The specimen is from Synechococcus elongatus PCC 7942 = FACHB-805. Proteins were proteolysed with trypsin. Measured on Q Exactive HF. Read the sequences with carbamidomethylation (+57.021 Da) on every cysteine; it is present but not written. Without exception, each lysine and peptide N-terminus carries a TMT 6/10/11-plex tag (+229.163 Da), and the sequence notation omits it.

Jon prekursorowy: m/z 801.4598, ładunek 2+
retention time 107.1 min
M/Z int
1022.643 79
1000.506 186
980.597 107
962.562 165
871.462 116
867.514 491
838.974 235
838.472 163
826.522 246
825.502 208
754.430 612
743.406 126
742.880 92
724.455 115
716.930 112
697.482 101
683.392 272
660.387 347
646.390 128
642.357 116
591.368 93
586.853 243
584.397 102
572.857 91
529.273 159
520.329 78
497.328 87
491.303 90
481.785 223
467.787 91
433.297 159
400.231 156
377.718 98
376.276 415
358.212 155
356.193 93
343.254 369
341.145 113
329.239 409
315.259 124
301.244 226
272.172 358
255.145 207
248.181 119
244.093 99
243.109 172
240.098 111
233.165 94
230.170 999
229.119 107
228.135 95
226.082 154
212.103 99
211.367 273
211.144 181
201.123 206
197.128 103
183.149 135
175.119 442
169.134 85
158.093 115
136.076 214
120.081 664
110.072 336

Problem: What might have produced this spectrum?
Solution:
- LPGGEALINQLFT	99%

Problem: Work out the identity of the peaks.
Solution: 343.254 (b1) | 497.328 (b3) | 683.392 (b5) | 754.430 (b6) | 867.514 (b7) | 980.597 (b8) | 315.259 (a1) | 212.103 (int PGG) | 226.082 (int GGE-H2O) | 244.093 (int GGE) | 341.145 (int PGGE) | 356.193 (int INQ) | 120.081 (imm F) | 230.170 (intact tag)
Apparently also in the isolation window: VPALNTHPLFIQDLSDLVEQTLEQPR, charge 4, m/z 801.44; its peaks: 175.119 (y1) | 272.172 (y2) | 400.231 (y3) | 529.273 (y4) | 642.357 (y5) | 724.455 (b5) | 743.406 (y6) | 825.502 (b6) | 871.462 (y7) | 962.562 (b7) | 1000.506 (y8)